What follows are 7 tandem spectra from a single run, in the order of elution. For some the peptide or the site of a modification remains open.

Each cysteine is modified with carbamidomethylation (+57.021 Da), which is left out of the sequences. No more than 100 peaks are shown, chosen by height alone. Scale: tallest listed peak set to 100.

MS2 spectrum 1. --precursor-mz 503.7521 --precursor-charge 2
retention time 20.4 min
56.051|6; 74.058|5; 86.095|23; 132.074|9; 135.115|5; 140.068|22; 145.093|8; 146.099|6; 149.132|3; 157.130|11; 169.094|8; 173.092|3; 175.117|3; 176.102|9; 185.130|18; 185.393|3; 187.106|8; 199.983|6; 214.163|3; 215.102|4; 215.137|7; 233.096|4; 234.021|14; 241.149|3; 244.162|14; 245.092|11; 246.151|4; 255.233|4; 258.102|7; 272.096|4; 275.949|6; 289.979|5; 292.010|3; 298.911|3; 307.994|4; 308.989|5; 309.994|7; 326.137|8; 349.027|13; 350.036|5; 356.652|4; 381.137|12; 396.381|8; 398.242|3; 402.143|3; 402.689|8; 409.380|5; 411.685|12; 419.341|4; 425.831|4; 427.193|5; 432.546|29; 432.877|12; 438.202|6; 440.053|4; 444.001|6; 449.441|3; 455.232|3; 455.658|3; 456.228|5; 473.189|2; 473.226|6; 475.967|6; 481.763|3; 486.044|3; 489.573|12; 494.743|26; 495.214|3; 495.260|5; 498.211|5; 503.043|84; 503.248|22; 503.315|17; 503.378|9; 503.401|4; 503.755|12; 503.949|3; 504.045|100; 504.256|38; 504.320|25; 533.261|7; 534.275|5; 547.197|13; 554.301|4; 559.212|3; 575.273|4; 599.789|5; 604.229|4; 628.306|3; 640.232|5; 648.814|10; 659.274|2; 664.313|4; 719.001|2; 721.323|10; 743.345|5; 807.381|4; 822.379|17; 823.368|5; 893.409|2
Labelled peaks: 175.117 y(1)+, 246.151 y(2)+, 533.261 y(5)+, 664.313 y(6)+, 721.323 y(7)+, 822.379 y(8)+, 411.685 y(8)++, 893.409 y(9)+, 185.130 b(2)+, 575.273 b(6)+, 402.689 y(8)-H2O++, 438.202 y(9)-H2O++, 456.228 b(5)-H2O+, 628.306 b(7)-H2O+, 743.345 b(8)-H2O+, 157.130 a(2)+, 494.743 precursor-H2O++, 86.095 imm(L/I)
Proposed peptide: LATGMTADAR
Confidence: 0.99
Precursor mass error: -1.7 ppm; Matched intensity: 18%; Backbone bonds with an ion: 8 of 9

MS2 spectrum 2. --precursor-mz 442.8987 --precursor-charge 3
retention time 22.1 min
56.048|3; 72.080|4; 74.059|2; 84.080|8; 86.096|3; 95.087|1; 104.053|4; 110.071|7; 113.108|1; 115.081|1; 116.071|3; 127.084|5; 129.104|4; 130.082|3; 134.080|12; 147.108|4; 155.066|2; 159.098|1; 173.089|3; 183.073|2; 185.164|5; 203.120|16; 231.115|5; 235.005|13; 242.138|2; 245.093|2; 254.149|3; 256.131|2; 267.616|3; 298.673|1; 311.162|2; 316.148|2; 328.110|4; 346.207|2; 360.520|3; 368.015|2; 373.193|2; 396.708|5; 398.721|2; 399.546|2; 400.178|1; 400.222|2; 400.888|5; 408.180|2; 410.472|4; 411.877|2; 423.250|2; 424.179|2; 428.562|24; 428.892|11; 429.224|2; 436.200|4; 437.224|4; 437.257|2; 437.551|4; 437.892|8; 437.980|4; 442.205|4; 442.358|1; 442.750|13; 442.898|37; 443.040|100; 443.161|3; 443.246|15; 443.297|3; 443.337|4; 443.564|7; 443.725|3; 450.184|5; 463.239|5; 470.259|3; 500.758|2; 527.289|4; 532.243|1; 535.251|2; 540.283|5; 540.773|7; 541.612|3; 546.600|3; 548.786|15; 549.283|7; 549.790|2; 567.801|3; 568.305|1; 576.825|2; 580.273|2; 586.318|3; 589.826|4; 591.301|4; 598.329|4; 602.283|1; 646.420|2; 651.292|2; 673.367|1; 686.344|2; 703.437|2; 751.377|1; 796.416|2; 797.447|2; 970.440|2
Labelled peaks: 74.059 y(1)++, 346.207 y(3)+, 242.138 y(4)++, 298.673 y(5)++, 796.416 y(7)+, 398.721 y(7)++, 463.239 y(8)++, 548.786 y(9)++, 598.329 y(10)++, 231.115 b(2)+, 602.283 b(5)+, 540.283 y(9)-NH3++, 203.120 a(2)+, 437.224 precursor-NH3+++, 442.898 precursor+++, 72.080 imm(V), 84.080 imm(K-NH3), 86.096 imm(L/I), 104.053 imm(M), 110.071 imm(H), 549.283 y(9)++ isotope, 549.790 y(9)++ 2nd isotope
Proposed peptide: MVK[Carbamyl]EAELHAQK
Confidence: 0.90
Precursor mass error: -1.4 ppm; Matched intensity: 26%; Backbone bonds with an ion: 9 of 10

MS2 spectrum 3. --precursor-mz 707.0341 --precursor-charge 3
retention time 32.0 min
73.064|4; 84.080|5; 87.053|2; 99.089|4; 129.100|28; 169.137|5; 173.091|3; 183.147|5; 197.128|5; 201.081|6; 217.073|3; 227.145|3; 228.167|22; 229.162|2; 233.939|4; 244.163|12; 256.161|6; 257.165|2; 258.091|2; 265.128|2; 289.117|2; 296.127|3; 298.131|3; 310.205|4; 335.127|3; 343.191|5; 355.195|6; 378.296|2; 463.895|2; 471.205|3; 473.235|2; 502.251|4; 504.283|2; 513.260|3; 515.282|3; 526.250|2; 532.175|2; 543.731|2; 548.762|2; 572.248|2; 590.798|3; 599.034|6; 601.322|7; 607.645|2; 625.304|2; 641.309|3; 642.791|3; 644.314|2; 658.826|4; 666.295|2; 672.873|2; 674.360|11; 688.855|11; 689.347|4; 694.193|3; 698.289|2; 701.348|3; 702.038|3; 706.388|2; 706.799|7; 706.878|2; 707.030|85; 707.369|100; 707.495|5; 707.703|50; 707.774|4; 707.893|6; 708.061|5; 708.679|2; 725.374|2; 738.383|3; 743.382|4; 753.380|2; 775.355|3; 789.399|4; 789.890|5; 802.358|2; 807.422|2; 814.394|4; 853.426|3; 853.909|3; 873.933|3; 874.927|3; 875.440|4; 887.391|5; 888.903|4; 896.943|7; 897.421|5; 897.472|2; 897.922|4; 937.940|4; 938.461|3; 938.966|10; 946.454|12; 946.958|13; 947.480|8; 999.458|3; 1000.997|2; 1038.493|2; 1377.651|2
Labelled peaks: 244.163 y(2)+, 502.251 y(4)+, 601.322 y(5)+, 738.383 y(6)+, 875.440 y(7)+, 1038.493 y(8)+, 590.798 y(10)++, 688.855 y(12)++, 753.380 y(13)++, 853.426 y(15)++, 896.943 y(16)++, 946.454 y(17)++, 228.167 b(2)+, 743.382 b(7)+, 873.933 b(16)++, 938.461 b(17)++, 355.195 y(3)-H2O+, 937.940 y(17)-NH3++, 725.374 b(7)-H2O+, 701.348 precursor-NH3+++, 707.030 precursor+++, 84.080 imm(K-NH3), 707.369 precursor+++ isotope, 707.703 precursor+++ 2nd isotope, 946.958 y(17)++ isotope
Proposed peptide: VKVSEAQ[Deamidated]PVAAYHHVEEPK
Confidence: 0.98
Precursor mass error: +2.8 ppm; Matched intensity: 57%; Backbone bonds with an ion: 13 of 18

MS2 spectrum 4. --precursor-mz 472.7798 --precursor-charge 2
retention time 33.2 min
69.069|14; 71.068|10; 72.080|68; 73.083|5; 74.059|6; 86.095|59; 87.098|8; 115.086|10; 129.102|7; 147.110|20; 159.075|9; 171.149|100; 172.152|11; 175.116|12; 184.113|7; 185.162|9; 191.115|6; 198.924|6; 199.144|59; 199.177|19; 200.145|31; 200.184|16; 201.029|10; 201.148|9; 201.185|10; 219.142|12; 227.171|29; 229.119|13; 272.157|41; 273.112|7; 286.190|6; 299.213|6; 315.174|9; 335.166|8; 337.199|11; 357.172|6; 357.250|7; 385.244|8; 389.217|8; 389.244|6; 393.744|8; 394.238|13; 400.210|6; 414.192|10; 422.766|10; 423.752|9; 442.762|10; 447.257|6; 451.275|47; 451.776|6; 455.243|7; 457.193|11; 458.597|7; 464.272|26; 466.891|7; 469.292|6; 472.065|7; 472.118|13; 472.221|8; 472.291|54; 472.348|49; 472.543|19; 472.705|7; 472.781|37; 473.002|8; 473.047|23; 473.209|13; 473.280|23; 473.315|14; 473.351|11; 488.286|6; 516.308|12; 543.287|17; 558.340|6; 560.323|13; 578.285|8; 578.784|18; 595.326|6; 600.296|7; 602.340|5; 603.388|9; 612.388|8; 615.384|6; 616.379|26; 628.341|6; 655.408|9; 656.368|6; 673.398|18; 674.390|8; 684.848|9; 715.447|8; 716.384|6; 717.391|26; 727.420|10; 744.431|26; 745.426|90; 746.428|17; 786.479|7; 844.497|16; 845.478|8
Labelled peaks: 175.116 y(1)+, 389.217 y(3)+, 560.323 y(4)+, 673.398 y(5)+, 337.199 y(5)++, 786.479 y(6)+, 393.744 y(6)++, 159.075 b(2)+, 272.157 b(3)+, 385.244 b(4)+, 655.408 b(6)+, 543.287 y(4)-NH3+, 656.368 y(5)-NH3+, 74.059 a(1)+, 357.250 a(4)+, 464.272 precursor-NH3++, 472.781 precursor++, 72.080 imm(V), 86.095 imm(L/I), 73.083 imm(V) isotope, 87.098 imm(L/I) isotope
Proposed peptide: TGLIK[Carbamyl]VDR
Confidence: 0.90
Precursor mass error: -0.0 ppm; Matched intensity: 24%; Backbone bonds with an ion: 6 of 7

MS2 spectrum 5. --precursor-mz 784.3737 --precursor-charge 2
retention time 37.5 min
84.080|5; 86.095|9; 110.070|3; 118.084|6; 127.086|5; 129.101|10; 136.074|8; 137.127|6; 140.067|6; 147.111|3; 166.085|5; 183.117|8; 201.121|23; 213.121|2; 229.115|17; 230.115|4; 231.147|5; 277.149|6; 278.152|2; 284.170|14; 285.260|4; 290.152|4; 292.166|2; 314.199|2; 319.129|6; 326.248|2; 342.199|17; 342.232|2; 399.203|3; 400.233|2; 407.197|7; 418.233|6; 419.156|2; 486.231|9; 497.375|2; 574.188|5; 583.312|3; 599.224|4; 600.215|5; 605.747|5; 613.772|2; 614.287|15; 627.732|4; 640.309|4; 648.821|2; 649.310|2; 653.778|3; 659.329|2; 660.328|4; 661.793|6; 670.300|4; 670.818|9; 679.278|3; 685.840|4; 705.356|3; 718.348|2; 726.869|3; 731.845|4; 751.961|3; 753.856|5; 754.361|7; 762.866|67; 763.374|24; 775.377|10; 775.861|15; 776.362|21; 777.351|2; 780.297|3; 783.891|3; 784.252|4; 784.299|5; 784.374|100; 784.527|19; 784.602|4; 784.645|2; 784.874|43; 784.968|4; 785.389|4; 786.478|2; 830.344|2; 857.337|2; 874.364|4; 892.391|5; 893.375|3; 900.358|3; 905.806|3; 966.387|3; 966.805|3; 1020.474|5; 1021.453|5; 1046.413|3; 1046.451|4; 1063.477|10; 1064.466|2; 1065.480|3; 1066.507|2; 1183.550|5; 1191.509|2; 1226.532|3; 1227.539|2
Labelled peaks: 147.111 y(1)+, 284.170 y(2)+, 399.203 y(3)+, 486.231 y(4)+, 614.287 y(5)+, 777.351 y(6)+, 892.391 y(7)+, 1063.477 y(8)+, 1226.532 y(9)+, 613.772 y(9)++, 726.869 y(11)++, 229.115 b(2)+, 342.199 b(3)+, 129.101 y(1)-H2O+, 874.364 y(7)-H2O+, 1046.451 y(8)-NH3+, 661.793 y(10)-NH3++, 718.348 y(11)-NH3++, 659.329 b(5)-NH3+, 1065.480 b(8)-NH3+, 201.121 a(2)+, 775.377 precursor-H2O++, 775.861 precursor-NH3++, 784.374 precursor++, 84.080 imm(K-NH3), 86.095 imm(L/I), 110.070 imm(H), 136.074 imm(Y), 776.362 precursor-NH3++ isotope, 1227.539 y(9)+ isotope
Proposed peptide: DLLYK[Carbamyl]DYQSDHK
Confidence: 0.90
Precursor mass error: +0.9 ppm; Matched intensity: 45%; Backbone bonds with an ion: 11 of 11

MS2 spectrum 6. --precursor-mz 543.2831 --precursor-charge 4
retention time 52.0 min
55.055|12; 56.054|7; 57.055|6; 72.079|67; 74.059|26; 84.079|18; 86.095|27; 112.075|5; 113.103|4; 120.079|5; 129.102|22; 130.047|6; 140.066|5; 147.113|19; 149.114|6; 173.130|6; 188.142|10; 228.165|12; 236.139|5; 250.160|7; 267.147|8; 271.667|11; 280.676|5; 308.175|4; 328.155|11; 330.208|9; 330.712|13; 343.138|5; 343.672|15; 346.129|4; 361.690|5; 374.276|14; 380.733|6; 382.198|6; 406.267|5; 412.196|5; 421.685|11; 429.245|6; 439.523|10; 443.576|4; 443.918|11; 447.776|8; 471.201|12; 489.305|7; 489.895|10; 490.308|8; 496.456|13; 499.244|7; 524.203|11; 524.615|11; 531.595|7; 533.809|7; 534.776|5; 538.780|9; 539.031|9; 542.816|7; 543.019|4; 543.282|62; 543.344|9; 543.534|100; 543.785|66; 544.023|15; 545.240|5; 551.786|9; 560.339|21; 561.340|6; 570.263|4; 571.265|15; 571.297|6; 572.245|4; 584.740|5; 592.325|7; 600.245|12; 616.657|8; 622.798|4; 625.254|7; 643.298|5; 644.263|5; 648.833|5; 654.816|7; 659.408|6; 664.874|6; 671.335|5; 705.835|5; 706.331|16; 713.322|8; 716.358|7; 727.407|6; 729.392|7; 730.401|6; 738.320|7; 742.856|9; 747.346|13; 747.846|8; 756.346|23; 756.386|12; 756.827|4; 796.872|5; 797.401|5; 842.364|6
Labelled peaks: 147.113 y(1)+, 74.059 y(1)++, 374.276 y(3)+, 489.305 y(4)+, 560.339 y(5)+, 280.676 y(5)++, 659.408 y(6)+, 330.208 y(6)++, 380.733 y(7)++, 664.874 y(12)++, 729.392 y(13)++, 471.201 b(4)+, 600.245 b(5)+, 713.322 b(6)+, 842.364 b(7)+, 421.685 b(7)++, 705.835 b(12)++, 756.346 b(13)++, 129.102 y(1)-H2O+, 271.667 y(5)-H2O++, 429.245 y(8)-H2O++, 747.346 b(13)-H2O++, 796.872 b(14)-H2O++, 572.245 a(5)+, 538.780 precursor-H2O++++, 539.031 precursor-NH3++++, 543.282 precursor++++, 72.079 imm(V), 86.095 imm(L/I), 120.079 imm(F), 543.534 precursor++++ isotope, 543.785 precursor++++ 2nd isotope, 561.340 y(5)+ isotope, 747.846 b(13)-H2O++ isotope
Proposed peptide: [Formyl]-GTHFEIEVKPEDTVADVKK
Confidence: 0.70
Close rivals: GT[Formyl]HFEIEVKPEDTVADVKK (0.05)
The doubt is over which residue is modified.

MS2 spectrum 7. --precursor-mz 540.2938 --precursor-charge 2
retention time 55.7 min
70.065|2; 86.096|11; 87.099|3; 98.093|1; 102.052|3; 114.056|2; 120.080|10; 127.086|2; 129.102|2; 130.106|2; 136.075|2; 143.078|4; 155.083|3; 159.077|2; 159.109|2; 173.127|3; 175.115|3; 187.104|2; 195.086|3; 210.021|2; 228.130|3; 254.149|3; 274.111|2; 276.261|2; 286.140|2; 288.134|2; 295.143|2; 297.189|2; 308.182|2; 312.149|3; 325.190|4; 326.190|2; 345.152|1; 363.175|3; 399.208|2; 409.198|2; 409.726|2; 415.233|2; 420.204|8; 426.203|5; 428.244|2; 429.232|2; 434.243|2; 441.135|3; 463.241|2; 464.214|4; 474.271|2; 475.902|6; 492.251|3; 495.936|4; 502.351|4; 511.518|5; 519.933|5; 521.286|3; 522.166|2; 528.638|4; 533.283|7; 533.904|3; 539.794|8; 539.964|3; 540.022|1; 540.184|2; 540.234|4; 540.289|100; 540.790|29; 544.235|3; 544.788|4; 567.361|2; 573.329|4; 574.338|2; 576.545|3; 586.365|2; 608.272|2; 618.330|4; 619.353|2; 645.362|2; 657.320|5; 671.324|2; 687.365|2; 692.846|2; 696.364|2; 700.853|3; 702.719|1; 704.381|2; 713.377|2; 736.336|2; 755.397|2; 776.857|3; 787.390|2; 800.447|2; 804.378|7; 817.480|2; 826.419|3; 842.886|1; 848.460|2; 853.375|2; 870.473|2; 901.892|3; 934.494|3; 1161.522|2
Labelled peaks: 618.330 y(5)+, 755.397 y(6)+, 826.419 y(7)+, 155.083 b(2)+, 254.149 b(3)+, 325.190 b(4)+, 127.086 a(2)+, 297.189 a(4)+, 540.289 precursor++, 70.065 imm(P), 540.790 precursor++ isotope
Proposed peptide: PGVAHGWTVR
Confidence: 0.40

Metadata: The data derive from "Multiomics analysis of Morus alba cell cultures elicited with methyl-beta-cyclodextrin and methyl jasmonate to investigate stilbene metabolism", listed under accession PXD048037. Organism: Morus alba. Proteins were cut into peptides with trypsin. The spectra come from 6550 iFunnel Q-TOF LC/MS, and fragmentation was by CID.